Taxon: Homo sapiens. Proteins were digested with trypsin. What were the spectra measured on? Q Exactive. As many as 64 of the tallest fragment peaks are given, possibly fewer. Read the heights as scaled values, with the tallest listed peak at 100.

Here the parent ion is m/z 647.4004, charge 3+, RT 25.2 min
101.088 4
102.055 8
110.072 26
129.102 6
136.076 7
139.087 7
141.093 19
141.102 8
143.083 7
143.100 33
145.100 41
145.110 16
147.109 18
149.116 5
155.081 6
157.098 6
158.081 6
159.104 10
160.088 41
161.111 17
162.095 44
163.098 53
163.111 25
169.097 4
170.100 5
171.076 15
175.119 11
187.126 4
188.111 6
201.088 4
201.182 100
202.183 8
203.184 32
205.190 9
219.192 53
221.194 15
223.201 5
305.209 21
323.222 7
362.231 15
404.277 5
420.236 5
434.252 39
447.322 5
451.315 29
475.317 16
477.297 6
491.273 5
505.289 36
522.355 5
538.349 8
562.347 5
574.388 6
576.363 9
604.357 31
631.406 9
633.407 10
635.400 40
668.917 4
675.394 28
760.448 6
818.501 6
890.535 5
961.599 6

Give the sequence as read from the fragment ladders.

The precursor ion at m/z 647.4004 carries charge 3+, so its neutral mass is 1939.179 Da.

The y-ion series, read from the C-terminus, with a start of 19.018 (water plus a proton):
y1 451.315: +432.297 = K(+304.21)
y2 538.349: +87.034 = S
y3 635.400: +97.051 = P
Mass difference, last y ion to MH+: 1304.79 = a stretch that the mass alone does not identify

b ions read from the N-terminal end; the starting point is a proton (1.007):
b1 434.252: +433.245 = E with the terminal +304.21
b2 505.289: +71.037 = A
b3 604.357: +99.068 = V
b4 675.394: +71.037 = A

Across the two ladders, b 675.394 to the complement of y 635.400: 630.40 = a stretch that the mass alone does not identify

These singly charged ions give only part of the sequence: [+304.2054]-EAVA[630.40]PSK[+304.2054].

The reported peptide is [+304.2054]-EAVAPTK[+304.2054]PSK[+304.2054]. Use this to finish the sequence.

PTK[+304.2054] accounts for the 630.40 gap (calc. 630.401).
The whole peptide comes to 1939.187 Da, against 1939.179 measured.

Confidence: very strong, 99%
Ion assignments:
immonium E: 102.055
whole tag: 305.209
b1: 434.252
y1: 451.315
a2: 477.297
b2: 505.289
y2: 538.349
a3: 576.363
b3: 604.357
internal PTK[+304.2054]: 631.406
y6 2+: 633.407
y3: 635.400
y7 2+: 668.917
b4: 675.394